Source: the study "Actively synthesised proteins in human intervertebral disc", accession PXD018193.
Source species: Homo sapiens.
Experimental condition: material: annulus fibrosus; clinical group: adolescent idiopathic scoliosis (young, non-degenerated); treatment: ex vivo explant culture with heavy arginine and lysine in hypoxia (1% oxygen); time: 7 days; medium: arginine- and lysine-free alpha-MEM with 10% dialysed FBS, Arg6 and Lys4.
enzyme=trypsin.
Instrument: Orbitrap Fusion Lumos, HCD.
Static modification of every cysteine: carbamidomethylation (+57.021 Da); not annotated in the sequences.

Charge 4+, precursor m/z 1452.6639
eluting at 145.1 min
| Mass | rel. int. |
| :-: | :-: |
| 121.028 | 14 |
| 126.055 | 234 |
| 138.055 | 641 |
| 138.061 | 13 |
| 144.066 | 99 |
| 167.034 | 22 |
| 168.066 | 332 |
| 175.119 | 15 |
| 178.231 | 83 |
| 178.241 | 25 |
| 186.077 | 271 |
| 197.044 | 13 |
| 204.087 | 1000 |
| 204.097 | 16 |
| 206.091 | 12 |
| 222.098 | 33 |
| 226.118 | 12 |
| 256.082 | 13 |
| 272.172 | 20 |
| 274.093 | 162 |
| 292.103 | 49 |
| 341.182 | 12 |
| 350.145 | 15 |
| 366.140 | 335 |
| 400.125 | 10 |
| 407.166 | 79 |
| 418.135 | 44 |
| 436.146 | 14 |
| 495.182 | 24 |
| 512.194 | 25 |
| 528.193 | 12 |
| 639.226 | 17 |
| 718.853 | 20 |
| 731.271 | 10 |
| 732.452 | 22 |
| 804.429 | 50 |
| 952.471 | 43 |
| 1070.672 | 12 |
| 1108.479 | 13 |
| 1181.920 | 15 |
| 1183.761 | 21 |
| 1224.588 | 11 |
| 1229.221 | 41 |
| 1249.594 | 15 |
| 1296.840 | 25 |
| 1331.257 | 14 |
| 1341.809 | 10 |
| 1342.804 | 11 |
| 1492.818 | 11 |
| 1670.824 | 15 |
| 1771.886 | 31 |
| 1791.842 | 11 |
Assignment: unassigned
Observed mass: 5806.626 Da